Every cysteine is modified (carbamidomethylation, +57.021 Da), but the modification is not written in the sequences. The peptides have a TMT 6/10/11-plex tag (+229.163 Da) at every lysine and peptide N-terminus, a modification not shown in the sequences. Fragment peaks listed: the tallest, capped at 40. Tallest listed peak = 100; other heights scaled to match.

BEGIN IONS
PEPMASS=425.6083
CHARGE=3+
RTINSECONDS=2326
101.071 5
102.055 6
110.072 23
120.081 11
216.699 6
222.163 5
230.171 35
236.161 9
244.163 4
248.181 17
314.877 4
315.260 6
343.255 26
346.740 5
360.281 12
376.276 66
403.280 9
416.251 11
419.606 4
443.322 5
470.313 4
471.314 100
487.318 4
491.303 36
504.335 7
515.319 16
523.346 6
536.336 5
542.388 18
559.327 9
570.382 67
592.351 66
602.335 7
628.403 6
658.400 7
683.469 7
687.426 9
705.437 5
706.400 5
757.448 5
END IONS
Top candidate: IQVLTDK
How sure: 70%
Alternative assignments: LQVLTDK - 25%
The I/L forms fit the peaks equally well.
Measured neutral mass: 1273.803 Da
Fragment annotation (top candidate):
- Q immonium, 101.071
- cleaved tag, 230.171
- a1, 315.260
- b1, 343.255
- y1, 376.276
- parent-H2O^3, 419.606
- a2, 443.322
- b2, 471.314
- y2, 491.303
- a3, 542.388
- b3, 570.382
- y3, 592.351
- b4, 683.469
- y4-H2O, 687.426
- y4, 705.437

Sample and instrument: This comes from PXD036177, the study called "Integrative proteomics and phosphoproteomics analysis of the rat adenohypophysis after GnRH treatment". The sample was obtained from Rattus norvegicus. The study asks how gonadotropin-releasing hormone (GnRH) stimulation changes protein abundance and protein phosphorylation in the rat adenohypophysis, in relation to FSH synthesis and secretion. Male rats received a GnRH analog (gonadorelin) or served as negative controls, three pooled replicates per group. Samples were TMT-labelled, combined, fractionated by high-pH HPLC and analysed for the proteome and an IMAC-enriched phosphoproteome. Sample details: material: adenohypophysis; multiplexed conditions: negative control and GnRH (gonadorelin) treated. Peptides were generated by digestion with trypsin. The fragmentation method was HCD, and the measurements were made on Q Exactive HF.